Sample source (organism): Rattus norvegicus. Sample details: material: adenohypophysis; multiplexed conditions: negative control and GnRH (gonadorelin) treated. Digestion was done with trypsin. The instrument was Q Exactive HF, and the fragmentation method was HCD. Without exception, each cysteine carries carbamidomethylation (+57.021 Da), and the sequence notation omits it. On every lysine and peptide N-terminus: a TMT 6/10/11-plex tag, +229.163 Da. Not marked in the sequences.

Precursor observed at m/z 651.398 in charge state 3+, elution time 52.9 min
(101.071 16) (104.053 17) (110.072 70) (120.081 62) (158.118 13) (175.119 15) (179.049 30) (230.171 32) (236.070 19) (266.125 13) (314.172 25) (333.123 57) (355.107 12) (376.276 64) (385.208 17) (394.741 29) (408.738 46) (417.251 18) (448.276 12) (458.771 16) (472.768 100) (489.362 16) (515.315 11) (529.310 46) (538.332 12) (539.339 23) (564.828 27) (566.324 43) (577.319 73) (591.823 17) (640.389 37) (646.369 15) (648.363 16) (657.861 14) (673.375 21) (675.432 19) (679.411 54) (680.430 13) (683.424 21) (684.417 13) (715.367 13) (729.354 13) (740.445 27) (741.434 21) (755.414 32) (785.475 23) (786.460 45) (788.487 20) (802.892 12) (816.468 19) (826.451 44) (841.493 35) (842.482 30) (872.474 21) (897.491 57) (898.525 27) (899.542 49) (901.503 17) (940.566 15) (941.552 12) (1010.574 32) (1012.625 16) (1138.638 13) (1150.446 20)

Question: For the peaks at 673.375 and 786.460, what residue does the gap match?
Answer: A gap of 113.085 fits leucine or isoleucine (L/I), residue mass 113.084.

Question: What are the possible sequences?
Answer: Q(+0.98)LGSGLLLVTGPLALNR
ID confidence: 98%

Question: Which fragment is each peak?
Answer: 175.12 y1, 230.17 cleaved tag, 673.38 b5, 683.42 y6, 740.45 y7, 786.46 b6, 788.49 y16-H2O++, 841.49 y8, 899.54 b7, 940.57 y9, 1012.63 b8

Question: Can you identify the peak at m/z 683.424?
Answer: mz=683.424; ion=y6; description=the last 6 residues (PLALNR), charge 1+

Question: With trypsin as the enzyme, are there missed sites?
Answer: Missed cleavages: none.

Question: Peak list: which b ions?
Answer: b5, b6, b7 and b8.

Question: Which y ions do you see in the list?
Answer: y1, y6, y7, y8 and y9.